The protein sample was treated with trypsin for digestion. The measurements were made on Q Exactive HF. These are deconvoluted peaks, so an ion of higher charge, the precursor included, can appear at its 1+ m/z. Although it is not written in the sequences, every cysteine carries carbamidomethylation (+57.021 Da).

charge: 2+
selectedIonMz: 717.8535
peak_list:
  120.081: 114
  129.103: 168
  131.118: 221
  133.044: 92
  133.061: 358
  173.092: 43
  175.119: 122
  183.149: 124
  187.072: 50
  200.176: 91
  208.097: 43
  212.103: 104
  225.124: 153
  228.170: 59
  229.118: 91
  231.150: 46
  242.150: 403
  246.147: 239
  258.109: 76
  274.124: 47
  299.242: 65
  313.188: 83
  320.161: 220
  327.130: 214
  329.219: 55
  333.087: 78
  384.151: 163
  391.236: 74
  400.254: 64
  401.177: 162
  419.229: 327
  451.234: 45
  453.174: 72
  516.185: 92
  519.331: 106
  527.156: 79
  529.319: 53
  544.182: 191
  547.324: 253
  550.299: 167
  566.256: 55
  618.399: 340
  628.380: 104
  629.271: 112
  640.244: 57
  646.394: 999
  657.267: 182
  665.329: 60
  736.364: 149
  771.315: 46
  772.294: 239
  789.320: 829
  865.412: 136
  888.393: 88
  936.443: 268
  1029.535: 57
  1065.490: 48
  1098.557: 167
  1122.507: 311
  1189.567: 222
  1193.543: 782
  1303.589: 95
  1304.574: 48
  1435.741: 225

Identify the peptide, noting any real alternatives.
KVTAFVPNDGCLN - 98%

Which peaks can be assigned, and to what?
646.39 b6
789.32 y7
133.06 y1
618.40 a6
419.23 int VTAF
547.32 b5
772.29 y7-NH3
246.15 y2
1189.57 b11
320.16 int TAF
327.13 int PND
544.18 int PNDGC
657.27 int PNDGCL
384.15 int PNDG
120.08 immonium F
519.33 a5
628.38 b6-H2O
133.04 immonium C(cam)
200.18 a2
229.12 y2-NH3
888.39 y8
333.09 int DGC
400.25 b4
228.17 b2
1029.54 b10
329.22 b3
529.32 b5-H2O
771.32 y7-H2O

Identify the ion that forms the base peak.
m/z 646.394 = b6; the first 6 residues (KVTAFV), charge 1+.

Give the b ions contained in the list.
b2, b3, b4, b5, b6, b10 and b11.